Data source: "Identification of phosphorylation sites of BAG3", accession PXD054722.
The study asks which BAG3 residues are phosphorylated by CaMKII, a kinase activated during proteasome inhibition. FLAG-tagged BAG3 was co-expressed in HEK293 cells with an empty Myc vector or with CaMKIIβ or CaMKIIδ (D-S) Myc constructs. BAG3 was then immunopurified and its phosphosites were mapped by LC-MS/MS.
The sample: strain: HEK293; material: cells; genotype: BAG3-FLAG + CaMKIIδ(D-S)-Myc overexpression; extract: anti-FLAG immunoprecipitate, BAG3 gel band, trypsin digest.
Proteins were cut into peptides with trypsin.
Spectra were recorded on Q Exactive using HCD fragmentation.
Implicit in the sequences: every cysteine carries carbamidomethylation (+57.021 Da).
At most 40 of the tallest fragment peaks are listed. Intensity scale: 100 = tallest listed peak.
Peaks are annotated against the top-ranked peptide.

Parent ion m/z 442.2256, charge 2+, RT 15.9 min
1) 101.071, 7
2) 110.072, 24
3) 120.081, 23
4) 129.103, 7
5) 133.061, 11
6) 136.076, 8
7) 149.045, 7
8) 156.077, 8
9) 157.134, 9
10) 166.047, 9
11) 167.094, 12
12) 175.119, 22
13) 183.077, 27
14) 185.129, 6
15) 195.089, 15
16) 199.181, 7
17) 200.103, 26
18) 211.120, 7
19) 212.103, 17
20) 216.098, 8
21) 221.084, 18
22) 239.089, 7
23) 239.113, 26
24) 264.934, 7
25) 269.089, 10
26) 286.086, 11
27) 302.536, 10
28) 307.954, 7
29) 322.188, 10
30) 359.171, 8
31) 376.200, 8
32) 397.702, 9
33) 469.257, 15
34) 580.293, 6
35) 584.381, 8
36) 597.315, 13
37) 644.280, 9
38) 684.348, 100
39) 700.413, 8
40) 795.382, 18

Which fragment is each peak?
101.071 immonium Q
120.081 immonium F
175.119 y1
183.077 b2-17
200.103 b2
216.098 internal QS
322.188 y2
397.702 y6-18^2+
469.257 y3
580.293 y4-17
597.315 y4
684.348 y5
795.382 y6-17

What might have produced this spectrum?
AQSQFFR (almost certain, 99%)

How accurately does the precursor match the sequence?
m/z calculated: 442.2247. Resulting error: +2.1 ppm.

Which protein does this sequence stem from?
Angiomotin-like protein 1 (AMOTL1, Q8IY63), residues 196 to 202.

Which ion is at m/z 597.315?
Ion: y4. m/z: 597.315. Corresponds to the last 4 residues (QFFR), charge 1+.

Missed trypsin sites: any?
Zero missed sites.